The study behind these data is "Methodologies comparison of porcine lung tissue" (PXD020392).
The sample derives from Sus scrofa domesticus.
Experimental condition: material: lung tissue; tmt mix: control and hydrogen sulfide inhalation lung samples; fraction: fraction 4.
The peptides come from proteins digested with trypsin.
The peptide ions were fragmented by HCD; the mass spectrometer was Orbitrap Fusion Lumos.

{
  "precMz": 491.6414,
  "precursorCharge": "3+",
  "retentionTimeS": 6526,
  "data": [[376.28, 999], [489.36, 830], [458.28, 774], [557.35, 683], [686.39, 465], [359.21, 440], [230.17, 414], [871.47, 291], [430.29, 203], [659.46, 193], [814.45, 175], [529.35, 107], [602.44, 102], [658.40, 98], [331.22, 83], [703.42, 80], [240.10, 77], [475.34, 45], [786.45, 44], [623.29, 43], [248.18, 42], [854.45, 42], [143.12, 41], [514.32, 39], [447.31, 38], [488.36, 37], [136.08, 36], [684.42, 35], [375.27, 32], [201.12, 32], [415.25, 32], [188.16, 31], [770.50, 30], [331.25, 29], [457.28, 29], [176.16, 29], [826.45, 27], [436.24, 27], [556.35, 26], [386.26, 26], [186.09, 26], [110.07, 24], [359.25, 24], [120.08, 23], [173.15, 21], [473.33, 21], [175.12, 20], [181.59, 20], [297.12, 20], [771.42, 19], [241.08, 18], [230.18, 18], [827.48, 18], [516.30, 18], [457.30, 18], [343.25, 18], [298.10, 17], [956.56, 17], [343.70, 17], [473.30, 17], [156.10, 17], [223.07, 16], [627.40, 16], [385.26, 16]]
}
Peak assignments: 376.28 y1 +K[TMT6plex]; 489.36 y2 +L; 602.44 y3 +L; 659.46 y4 +G; 359.21 b1 +[TMT6plex]-E; 458.28 b2 +V; 557.35 b3 +V; 686.39 b4 +E; 814.45 b5 +Q; 871.47 b6 +G; 359.25 y1-NH3; 770.50 y5-NH3; 854.45 b6-NH3; 331.22 a1; 430.29 a2; 529.35 a3; 658.40 a4; 786.45 a5; 186.09 int(QG); 230.17 tag ion
Rank 1: [TMT6plex]-EVVEQGLLK[TMT6plex]
Confidence: confident
Mods: a TMT 6/10/11-plex tag on the N-terminus and a TMT 6/10/11-plex tag on K9
Elemental formula: C61[13C]8H119N13[15N]2O19
Calculated mass: 1471.9016 Da
Cleavages seen: 8 of 8